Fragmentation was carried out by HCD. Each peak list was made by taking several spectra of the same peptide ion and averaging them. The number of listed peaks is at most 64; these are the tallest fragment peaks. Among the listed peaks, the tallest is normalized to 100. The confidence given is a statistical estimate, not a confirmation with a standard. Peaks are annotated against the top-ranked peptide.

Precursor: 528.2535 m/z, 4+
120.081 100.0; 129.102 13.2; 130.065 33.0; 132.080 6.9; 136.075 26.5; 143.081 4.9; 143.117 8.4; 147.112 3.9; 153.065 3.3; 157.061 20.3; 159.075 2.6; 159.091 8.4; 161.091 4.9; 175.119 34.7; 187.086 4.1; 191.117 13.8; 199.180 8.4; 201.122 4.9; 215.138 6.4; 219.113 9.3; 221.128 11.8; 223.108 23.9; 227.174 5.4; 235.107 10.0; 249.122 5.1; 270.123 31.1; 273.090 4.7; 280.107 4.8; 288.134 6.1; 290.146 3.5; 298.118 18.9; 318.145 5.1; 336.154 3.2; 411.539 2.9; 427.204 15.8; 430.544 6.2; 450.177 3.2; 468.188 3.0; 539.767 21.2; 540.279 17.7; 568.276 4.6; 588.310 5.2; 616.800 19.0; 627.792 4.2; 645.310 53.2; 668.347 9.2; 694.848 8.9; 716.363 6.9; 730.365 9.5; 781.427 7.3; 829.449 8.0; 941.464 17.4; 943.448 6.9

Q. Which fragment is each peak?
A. 175.119 [y1] | 290.146 [y2] | 427.204 [y3] | 668.347 [y5] | 781.427 [y6] | 941.464 [y7] | 539.767 [y8(2+)] | 568.276 [y9(2+)] | 616.800 [y10(2+)] | 411.539 [y10(3+)] | 645.310 [y11(2+)] | 430.544 [y11(3+)] | 694.848 [y12(2+)] | 730.365 [y13(2+)] | 298.118 [b2-18] | 288.134 [a2] | 191.117 [int(FA-28)] | 219.113 [int(FA)] | 221.128 [int(TF-28)] | 249.122 [int(TF)] | 318.145 [int(STF-18)] | 336.154 [int(STF)] | 120.081 [immonium F] | 159.091 [immonium W]

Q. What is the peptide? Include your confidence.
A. EWSTFAVGPGHC[+57.0215]LQLHDR, probability 99%

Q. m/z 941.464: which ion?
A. The ion observed at m/z 941.464 is y7. It represents the last 7 residues (CLQLHDR), charge 1+.